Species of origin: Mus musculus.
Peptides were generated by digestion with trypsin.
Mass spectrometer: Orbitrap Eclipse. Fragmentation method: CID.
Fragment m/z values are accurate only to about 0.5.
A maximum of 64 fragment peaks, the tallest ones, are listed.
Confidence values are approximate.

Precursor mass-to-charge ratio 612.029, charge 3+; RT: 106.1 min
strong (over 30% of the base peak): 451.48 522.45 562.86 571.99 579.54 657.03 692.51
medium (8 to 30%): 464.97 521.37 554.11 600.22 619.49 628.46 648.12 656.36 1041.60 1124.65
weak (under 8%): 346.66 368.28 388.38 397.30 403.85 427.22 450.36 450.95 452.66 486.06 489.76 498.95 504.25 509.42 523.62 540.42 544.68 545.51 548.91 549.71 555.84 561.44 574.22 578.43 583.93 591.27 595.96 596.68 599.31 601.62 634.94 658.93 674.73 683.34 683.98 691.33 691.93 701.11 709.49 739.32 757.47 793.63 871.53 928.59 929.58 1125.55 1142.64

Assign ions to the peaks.
397.30: y5(2+) | 451.48: y1 | 452.66: y1 13C | 464.97: b6(2+) | 509.42: b2 | 521.37: b7(2+) | 522.45: y2 | 523.62: y2 13C | 561.44: y3-H2O | 562.86: b8-H2O(2+) | 571.99: b8(2+) | 579.54: y3 | 619.49: b9-H2O(2+) | 628.46: a3 or b9(2+) | 648.12: b10-H2O(2+) | 656.36: b3 | 657.03: b10(2+) | 692.51: y4 | 757.47: b4 | 793.63: y5 | 871.53: b5 | 928.59: b6 | 929.58: b6 13C | 1041.60: b7 | 1124.65: b8-H2O | 1125.55: b8-H2O 13C | 1142.64: b8

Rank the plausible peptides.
{"(tmtpro)-GFFTNGLTLGAK(tmtpro)": "99%"}

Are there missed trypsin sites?
No site was missed.